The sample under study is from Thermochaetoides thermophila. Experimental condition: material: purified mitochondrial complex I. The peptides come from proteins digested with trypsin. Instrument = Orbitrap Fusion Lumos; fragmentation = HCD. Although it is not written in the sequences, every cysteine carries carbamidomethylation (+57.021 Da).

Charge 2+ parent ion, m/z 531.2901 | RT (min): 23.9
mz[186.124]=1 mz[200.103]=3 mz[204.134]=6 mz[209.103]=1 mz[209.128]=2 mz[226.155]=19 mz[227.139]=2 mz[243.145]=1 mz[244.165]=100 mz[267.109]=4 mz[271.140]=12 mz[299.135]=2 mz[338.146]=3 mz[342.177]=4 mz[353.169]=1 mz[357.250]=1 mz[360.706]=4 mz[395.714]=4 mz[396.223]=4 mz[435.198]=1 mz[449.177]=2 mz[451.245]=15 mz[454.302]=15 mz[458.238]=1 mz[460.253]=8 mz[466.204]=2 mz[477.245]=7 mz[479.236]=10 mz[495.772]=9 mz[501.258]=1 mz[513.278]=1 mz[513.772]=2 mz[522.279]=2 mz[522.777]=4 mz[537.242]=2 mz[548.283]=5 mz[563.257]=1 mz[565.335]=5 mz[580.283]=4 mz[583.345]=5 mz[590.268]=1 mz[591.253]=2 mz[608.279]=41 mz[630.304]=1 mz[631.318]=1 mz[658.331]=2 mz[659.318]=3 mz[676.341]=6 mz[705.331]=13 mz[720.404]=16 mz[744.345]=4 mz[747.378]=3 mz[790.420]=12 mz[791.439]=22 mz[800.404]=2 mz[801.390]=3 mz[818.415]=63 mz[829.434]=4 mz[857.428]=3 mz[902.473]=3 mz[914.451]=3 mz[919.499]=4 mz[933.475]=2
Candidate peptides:
- AAQAHEPIPK - secure
Modifications: none; Calculated monoisotopic mass: 1060.5665 Da; Precursor error: -0.8 ppm; Explained intensity: 87%; Bond coverage: 9 of 9; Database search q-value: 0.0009; Organism: Chaetomium thermophilum; Precursor neutral mass: 1060.566 Da; Peptide ends: one end was not made by the enzyme; Order not fixed by the main ion series: none
Peak assignments: 244.165 y2 | 357.250 y3 | 454.302 y4 | 583.345 y5 | 720.404 y6 | 360.706 y6^2+ | 791.439 y7 | 396.223 y7^2+ | 919.499 y8 | 460.253 y8^2+ | 495.772 y9^2+ | 271.140 b3 | 342.177 b4 | 479.236 b5 | 608.279 b6 | 705.331 b7 | 353.169 b7^2+ | 818.415 b8 | 458.238 b9^2+ | 226.155 y2-H2O | 227.139 y2-NH3 | 565.335 y5-H2O | 902.473 y8-NH3 | 451.245 y8-H2O^2+ | 590.268 b6-H2O | 591.253 b6-NH3 | 800.404 b8-H2O | 801.390 b8-NH3 | 243.145 a3 | 580.283 a6 | 790.420 a8 | 522.777 prec-NH3^2+ | 200.103 AQ internal | 209.103 AH internal | 267.109 HE internal | 338.146 AHE internal | 435.198 AHEP internal | 466.204 QAHE internal | 477.245 HEPI internal